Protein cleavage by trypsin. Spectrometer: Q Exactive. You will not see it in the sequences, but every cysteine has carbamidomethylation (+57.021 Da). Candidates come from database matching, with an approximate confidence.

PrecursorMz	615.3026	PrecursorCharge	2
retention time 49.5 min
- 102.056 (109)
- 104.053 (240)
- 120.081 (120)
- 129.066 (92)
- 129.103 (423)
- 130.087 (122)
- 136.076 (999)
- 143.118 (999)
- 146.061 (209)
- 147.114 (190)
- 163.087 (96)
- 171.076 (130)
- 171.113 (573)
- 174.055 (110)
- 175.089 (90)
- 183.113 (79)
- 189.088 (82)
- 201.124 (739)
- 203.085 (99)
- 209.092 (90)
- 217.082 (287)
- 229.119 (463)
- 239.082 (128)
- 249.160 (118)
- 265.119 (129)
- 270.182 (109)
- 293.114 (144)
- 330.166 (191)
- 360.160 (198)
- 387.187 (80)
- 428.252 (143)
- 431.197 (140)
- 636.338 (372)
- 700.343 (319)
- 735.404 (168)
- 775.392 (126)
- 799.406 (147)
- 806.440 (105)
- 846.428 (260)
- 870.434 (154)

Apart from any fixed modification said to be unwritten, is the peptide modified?
Yes. Mods: oxidation on M9.

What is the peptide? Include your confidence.
DLMAVGYSM(+15.99)VK
Est. probability: 0.99

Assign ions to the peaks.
[(147.114, "y1"), (700.343, "y6"), (799.406, "y7"), (870.434, "y8"), (229.119, "b2"), (360.160, "b3"), (431.197, "b4"), (129.103, "y1-H2O"), (130.087, "y1-NH3"), (636.338, "y6-CH4SO"), (735.404, "y7-CH4SO"), (806.440, "y8-CH4SO"), (201.124, "a2"), (104.053, "Imm-M"), (136.076, "Imm-Y")]

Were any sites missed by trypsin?
Count: 0.

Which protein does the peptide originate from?
ATP-dependent protease ATPase subunit HslU (hslU, A0AA87NNZ1, Treponema medium), residues 106 to 116.

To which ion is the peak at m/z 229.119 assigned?
mz=229.119; ion=b2; description=the first 2 residues (DL), charge 1+